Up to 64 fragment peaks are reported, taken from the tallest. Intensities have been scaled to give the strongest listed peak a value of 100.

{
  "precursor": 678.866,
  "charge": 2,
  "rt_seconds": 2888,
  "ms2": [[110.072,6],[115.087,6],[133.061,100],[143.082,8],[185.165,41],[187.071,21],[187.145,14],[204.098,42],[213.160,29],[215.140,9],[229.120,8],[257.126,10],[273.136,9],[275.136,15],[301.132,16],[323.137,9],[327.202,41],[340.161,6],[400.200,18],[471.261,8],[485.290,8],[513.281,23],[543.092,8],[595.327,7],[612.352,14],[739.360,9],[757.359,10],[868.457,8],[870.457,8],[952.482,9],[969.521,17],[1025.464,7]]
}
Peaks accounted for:
y1 +N	133.061
y2 +A	204.098
y3 +A	275.136
b2 +LV	213.160
b3 +N	327.202
b4 +W	513.281
b5 +V	612.352
b8 +QQT	969.521
y2-NH3	187.071
y3-H2O	257.126
y5-H2O	471.261
b5-NH3	595.327
b8-NH3	952.482
a2	185.165
a4	485.290
int(AA-CO)	115.087
int(AA)	143.082
int(TL-CO)	187.145
int(TL)	215.140
int(NW-CO)	273.136
int(NW)	301.132
int(VNW)	400.200
Proposed sequence: LVNWVQQTLAAN (confidence 99%)
Calculated monoisotopic mass: 1355.7197 Da; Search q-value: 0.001; Organism: Bos taurus; Cleavage: one end was not made by the enzyme; Order not shown by the fragments: L1-V2, Q6-T8

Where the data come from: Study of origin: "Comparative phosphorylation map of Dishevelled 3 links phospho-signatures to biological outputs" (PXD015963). Sample organism: Homo sapiens. The sample: strain: HEK293T; material: cells, anti-FLAG immunoprecipitate (DVL3 gel band); genotype: FLAG-DVL3 overexpression; treatment: RIPK4 co-expression; extract: unenriched digest. The digest was prepared with trypsin. The peptide ions were fragmented by HCD; the mass spectrometer was LTQ Orbitrap Elite.